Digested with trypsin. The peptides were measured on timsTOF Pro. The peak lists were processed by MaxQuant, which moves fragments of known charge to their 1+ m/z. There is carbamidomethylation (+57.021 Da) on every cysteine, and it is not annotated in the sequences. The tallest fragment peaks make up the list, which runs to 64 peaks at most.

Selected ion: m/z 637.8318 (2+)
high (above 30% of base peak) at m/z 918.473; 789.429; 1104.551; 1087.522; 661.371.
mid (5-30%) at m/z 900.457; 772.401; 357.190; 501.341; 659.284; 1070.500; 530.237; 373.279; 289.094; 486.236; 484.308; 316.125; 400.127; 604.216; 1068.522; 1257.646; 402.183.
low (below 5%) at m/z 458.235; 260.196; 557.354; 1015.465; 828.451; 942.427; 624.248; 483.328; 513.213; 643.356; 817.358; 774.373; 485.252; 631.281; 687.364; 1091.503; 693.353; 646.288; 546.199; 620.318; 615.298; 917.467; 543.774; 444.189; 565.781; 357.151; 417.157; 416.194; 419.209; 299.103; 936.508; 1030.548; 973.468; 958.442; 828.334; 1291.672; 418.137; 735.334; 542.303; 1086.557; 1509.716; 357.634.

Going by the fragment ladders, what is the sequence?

From precursor m/z 637.8318 and charge 2+, the neutral mass comes to 1273.649 Da.

In the y series, reading runs from the C-terminus and begins at water plus a proton (19.018):
y2 260.196: +241.178 = a gap that could be K + L/I
y3 373.279: +113.083 = L/I
y4 501.341: +128.062 = Q
y5 661.371: +160.030 = C(+57.02)
y6 789.429: +128.058 = Q
y7 918.473: +129.044 = E
y8 1104.551: +186.078 = W
From the last y ion to the whole peptide (MH+): 170.11 = a gap that could be A + V, or G + L/I

The b-ion series, read from the N-terminus, with a start of 1.007 (one proton):
b? 357.190: +356.183 = a gap (residues unknown)
b? 486.236: +129.046 = E
b? 1015.465: +529.229 = a gap (residues unknown)
MH+ - H2O - last b ion: 241.18 = a gap that could be K + L/I

These steps get as far as [170.11]WEQCQL[241.178], leaving the gaps open. Mass does not tell L from I, so L stands for either.

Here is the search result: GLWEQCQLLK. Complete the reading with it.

170.11: GL, 170.106 by calculation
241.178: LK, 241.179 by calculation
Total: 1273.649 Da calculated, 1273.649 Da from the precursor.

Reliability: 99%
What each peak is:
* 260.196 = y2
* 357.190 = b3
* 373.279 = y3
* 400.127 = EQC-18 internal
* 402.183 = CQL internal
* 417.157 = QCQ internal
* 418.137 = EQC internal
* 444.189 = WEQ internal
* 483.328 = y4-18
* 484.308 = y4-17
* 486.236 = b4
* 501.341 = y4
* 530.237 = QCQL internal
* 543.774 = y8-18^2+
* 546.199 = EQCQ internal
* 604.216 = WEQC internal
* 661.371 = y5
* 772.401 = y6-17
* 789.429 = y6
* 900.457 = y7-18
* 918.473 = y7
* 1015.465 = b8
* 1087.522 = y8-17
* 1104.551 = y8